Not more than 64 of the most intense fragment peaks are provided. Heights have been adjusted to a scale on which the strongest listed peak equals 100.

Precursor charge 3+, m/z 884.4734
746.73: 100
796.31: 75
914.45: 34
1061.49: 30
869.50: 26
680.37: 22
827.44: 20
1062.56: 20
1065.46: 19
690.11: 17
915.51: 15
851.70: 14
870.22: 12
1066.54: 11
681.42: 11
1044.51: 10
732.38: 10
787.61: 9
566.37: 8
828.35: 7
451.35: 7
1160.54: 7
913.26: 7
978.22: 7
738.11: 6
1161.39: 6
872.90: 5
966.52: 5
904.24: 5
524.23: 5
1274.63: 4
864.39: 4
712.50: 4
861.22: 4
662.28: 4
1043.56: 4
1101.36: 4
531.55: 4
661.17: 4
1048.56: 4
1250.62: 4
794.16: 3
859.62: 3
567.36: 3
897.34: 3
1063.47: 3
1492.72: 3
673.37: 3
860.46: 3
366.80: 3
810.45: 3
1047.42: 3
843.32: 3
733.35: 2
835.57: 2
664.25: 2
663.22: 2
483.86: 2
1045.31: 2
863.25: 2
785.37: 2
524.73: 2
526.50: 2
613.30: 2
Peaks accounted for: {"451.35": "y1+", "566.37": "y2+", "680.37": "y3+", "827.44": "y4+", "914.45": "y5+", "1061.49": "y6+", "1160.54": "y7+", "732.38": "b4+", "966.52": "b6+", "1065.46": "b7+", "1250.62": "b9+", "690.11": "b10++", "746.73": "b11++", "796.31": "b12++", "869.50": "b13++", "662.28": "y3-H2O+", "810.45": "y4-NH3+", "1044.51": "y6-NH3+", "1048.56": "b7-NH3+", "567.36": "y2+ iso1", "663.22": "y3-H2O+ iso1", "681.42": "y3+ iso1", "733.35": "b4+ iso1", "828.35": "y4+ iso1", "915.51": "y5+ iso1", "1045.31": "y6-NH3+ iso1", "1062.56": "y6+ iso1", "1066.54": "b7+ iso1", "1161.39": "y7+ iso1"}
Peptide call: [TMTpro]-NNQAFSVGQQLVFSFNDK[TMTpro] - confident
Modified residues: a TMTpro tag on the N-terminus and a TMTpro tag on K18
Calculated monoisotopic mass: 2650.4000 Da
Bond coverage: 12 of 17
Protein match: Vesicle-fusing ATPase (Nsf, P46460)
Position in protein: 126-143
Protein's organism: Mus musculus
Measured neutral mass: 2650.398 Da
Termini: one end was not made by the enzyme

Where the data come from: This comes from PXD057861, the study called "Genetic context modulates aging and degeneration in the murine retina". Sampled organism(s): Mus musculus. Sample details: material: retina; mixed conditions: nine mouse strains at 4, 12 and 18 months, both sexes, plus pooled carrier channel. Cleavage enzyme: trypsin. The measurements used Orbitrap Eclipse as the mass spectrometer and CID for fragmentation. Fragments were measured at unit resolution, so match them within 0.5 m/z.